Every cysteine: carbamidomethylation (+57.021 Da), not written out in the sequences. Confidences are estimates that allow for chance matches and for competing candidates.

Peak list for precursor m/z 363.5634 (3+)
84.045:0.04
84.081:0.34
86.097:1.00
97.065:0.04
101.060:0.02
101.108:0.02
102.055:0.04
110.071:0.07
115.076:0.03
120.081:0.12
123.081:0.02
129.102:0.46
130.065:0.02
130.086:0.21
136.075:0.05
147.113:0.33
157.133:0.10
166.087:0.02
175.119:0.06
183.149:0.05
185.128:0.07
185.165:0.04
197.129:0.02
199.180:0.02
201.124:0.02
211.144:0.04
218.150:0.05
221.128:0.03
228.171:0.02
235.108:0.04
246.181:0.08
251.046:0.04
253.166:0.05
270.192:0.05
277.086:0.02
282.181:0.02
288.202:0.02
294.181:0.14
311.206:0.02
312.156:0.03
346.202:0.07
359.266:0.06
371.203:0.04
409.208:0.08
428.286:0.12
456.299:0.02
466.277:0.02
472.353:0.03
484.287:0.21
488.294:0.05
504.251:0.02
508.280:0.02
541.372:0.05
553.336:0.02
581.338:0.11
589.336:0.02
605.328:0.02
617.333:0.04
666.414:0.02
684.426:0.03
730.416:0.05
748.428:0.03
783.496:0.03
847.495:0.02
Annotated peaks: {"147.113": "y1", "246.181": "y2", "359.266": "y3", "472.353": "y4", "748.428": "y6", "847.495": "y7", "488.294": "b4", "617.333": "b5", "730.416": "b6", "129.102": "y1-H2O", "130.086": "y1-NH3", "228.171": "y2-H2O", "684.426": "y6-CH4SO", "783.496": "y7-CH4SO", "553.336": "b5-CH4SO", "666.414": "b6-CH4SO", "589.336": "a5", "504.251": "internal KVM[Oxidation]E", "84.045": "Imm-E-H2O", "84.081": "Imm-K-NH3", "86.097": "Imm-L/I", "101.108": "Imm-K", "102.055": "Imm-E"}
Matches:
  IKVM[Oxidation]ELLVK, high, 99%
Mods: oxidation on M4
Monoisotopic mass: 1087.6675 Da
Precursor error: +0.8 ppm
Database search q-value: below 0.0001
Residues the ladder does not order: I1-K2

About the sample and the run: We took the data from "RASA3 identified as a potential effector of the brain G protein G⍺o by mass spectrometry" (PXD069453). The sample under study is from Mus musculus. Experimental condition: material: whole brain lysate immunoprecipitate; treatment: anti-Gαo IP, GTPγS; dose: 100 µM nucleotide; extract: gel plug in-gel tryptic digest. The digestion used trypsin. Data were collected on Q Exactive Plus.